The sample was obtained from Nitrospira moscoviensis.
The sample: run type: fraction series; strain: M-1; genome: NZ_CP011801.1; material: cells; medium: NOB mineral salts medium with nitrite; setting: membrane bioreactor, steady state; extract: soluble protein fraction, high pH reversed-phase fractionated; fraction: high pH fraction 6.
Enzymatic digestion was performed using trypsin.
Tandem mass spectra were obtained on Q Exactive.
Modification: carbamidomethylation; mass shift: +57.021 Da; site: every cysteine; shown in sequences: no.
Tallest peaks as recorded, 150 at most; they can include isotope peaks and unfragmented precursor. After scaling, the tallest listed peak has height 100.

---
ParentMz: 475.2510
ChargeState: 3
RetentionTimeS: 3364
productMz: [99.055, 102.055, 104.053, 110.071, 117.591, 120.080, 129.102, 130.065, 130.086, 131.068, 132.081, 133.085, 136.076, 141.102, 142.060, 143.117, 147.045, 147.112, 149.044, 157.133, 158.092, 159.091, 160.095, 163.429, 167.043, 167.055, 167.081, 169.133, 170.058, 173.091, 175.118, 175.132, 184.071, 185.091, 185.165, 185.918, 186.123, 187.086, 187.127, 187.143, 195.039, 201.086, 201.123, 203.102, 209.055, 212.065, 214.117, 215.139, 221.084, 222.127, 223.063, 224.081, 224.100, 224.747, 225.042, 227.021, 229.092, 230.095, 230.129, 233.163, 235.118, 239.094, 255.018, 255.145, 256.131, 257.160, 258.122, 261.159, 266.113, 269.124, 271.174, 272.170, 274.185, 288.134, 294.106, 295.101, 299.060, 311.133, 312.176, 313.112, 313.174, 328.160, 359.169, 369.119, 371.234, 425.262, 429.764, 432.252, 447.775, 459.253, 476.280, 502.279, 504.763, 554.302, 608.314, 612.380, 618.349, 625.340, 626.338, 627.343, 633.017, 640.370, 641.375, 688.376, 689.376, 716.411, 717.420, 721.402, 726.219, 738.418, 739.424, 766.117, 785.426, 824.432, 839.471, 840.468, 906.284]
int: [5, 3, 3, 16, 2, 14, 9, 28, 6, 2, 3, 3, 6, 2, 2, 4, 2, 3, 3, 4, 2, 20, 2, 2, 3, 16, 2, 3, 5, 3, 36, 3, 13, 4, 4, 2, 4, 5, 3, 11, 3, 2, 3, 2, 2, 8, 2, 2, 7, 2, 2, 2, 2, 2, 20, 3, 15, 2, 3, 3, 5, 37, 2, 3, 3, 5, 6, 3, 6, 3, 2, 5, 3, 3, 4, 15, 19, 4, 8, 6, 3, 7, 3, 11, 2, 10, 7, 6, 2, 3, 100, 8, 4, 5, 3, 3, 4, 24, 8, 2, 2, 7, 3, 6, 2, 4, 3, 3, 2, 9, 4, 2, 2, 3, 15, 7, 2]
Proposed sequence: NNVAWTIAELHR
Probability correct: 0.99
PTMs: none; Precursor mass error: -3.9 ppm; Explained intensity: 29%; Cleavages seen: 9 of 11; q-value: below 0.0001; Protein: Putative helicase (NITMOv2_3787, A0A0K2GGT4); Taxon: Nitrospira moscoviensis; Order not fixed by the main ion series: A4-W5
Annotation: 102.055 [E immonium] | 110.071 [H immonium] | 158.092 [y1-NH3+] | 159.091 [W immonium] | 160.095 [W immonium isotope] | 175.118 [y1+] | 212.065 [b2-NH3+] | 229.092 [b2+] | 230.095 [b2+ isotope] | 311.133 [b3-NH3+] | 312.176 [y2+] | 313.174 [y5++] | 328.160 [b3+] | 359.169 [int(AWT)] | 425.262 [y3+] | 504.763 [y8-NH3++] | 554.302 [y4+] | 608.314 [y5-NH3+] | 625.340 [y5+] | 626.338 [y5+ isotope] | 627.343 [y5+ 2nd isotope] | 721.402 [y6-NH3+] | 738.418 [y6+] | 739.424 [y6+ isotope] | 839.471 [y7+] | 840.468 [y7+ isotope]